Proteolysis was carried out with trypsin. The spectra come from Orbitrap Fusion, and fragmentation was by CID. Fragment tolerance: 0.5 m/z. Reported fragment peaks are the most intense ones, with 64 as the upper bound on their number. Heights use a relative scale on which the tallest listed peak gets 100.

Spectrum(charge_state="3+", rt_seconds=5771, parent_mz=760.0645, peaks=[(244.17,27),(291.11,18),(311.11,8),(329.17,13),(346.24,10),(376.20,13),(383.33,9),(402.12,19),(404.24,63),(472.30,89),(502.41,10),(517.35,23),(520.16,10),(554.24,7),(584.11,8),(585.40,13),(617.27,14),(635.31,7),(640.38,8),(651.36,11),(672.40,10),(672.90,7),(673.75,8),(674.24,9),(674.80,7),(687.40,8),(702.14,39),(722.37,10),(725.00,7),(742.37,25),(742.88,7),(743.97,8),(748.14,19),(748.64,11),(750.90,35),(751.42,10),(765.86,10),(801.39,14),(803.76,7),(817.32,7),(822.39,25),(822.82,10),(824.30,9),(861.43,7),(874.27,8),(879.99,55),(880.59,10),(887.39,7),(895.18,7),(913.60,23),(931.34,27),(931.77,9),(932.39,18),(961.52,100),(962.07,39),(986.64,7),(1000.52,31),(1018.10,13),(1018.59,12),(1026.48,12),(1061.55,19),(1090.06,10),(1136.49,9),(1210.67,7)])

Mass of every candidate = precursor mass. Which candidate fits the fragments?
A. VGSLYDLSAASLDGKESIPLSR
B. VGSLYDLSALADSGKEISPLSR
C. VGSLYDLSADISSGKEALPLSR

(A)

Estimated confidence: 99%
Assigned peaks: y18²⁺ (961.52), y4 (472.30), y17²⁺ (879.99), b20-H2O²⁺ or b20-NH3²⁺ (1000.52), b3 (244.17), y16²⁺ (822.39), y20²⁺ (1061.55), b6-H2O (617.27), y7 (801.39), y5 (585.40), y19²⁺ (1018.10), y12²⁺ (651.36), y21²⁺ (1090.06), y15²⁺ (765.86), y14²⁺ (722.37), y6 (672.40), b5 (520.16), b8-H2O (817.32), y9 (986.64), b18-H2O²⁺ (895.18), b6 (635.31)